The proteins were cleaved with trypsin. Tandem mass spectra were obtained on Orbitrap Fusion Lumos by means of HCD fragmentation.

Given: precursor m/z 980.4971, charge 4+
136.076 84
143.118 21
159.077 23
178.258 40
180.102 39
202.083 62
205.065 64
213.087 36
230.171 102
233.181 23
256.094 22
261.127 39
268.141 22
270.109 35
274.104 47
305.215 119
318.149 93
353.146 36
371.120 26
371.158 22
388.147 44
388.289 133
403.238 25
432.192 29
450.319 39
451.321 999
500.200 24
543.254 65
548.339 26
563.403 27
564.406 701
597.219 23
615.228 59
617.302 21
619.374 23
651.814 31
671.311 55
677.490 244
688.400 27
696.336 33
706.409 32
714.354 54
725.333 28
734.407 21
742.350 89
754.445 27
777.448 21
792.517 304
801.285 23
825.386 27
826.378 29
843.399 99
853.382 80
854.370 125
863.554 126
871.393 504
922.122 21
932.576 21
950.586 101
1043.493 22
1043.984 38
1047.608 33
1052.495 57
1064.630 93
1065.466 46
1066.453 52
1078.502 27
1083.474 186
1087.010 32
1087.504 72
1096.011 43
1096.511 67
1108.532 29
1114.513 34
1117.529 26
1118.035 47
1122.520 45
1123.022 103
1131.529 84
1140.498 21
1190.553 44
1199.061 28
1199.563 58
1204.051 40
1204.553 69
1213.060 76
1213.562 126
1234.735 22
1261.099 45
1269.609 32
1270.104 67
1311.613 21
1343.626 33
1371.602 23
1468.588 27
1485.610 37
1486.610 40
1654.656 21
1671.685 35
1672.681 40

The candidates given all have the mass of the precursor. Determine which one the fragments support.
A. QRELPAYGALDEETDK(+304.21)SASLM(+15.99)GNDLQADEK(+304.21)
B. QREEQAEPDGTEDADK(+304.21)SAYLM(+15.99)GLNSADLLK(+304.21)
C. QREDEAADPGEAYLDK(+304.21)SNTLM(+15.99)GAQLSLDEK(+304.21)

B
Matches among the b and y ions: 1 for A, 21 for B and 1 for C.

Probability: 0.99
Labelled peaks: 451.321 y1 | 564.406 y2 | 677.490 y3 | 792.517 y4 | 863.554 y5 | 950.586 y6 | 1064.630 y7 | 1234.735 y9 | 543.254 b4 | 671.311 b5 | 742.350 b6 | 871.393 b7 | 1083.474 b9 | 1140.498 b10 | 1485.610 b13 | 1671.685 b15 | 1052.495 b16 2+ | 1096.011 b17 2+ | 1131.529 b18 2+ | 1213.060 b19 2+ | 1269.609 b20 2+ | 932.576 y6-H2O | 1047.608 y7-NH3 | 268.141 b2-NH3 | 853.382 b7-H2O | 854.370 b7-NH3 | 1065.466 b9-H2O | 1066.453 b9-NH3 | 1468.588 b13-NH3 | 1654.656 b15-NH3 | 1043.493 b16-H2O 2+ | 1043.984 b16-NH3 2+ | 1087.010 b17-H2O 2+ | 1087.504 b17-NH3 2+ | 1122.520 b18-H2O 2+ | 1123.022 b18-NH3 2+ | 1204.051 b19-H2O 2+ | 1204.553 b19-NH3 2+ | 1261.099 b20-NH3 2+ | 714.354 a6 | 843.399 a7 | 159.077 int GT | 202.083 int NS | 205.065 int M(+15.99)G | 213.087 int PD | 256.094 int DGT-H2O | 261.127 int LM(+15.99) | 270.109 int PDG | 274.104 int DGT | 318.149 int LM(+15.99)G | 371.158 int PDGT | 388.147 int NSAD | 432.192 int M(+15.99)GLN | 500.200 int PDGTE | 548.339 int DK(+304.21) | 615.228 int PDGTED | 619.374 int ADK(+304.21) | 706.409 int ADK(+304.21)S | 734.407 int DADK(+304.21) | 754.445 int K(+304.21)SAY | 136.076 imm(Y) | 305.215 tag ion | 1096.511 b17 2+ 13C | 1213.562 b19 2+ 13C | 1270.104 b20 2+ 13C | 1486.610 b13 13C | 1672.681 b15 13C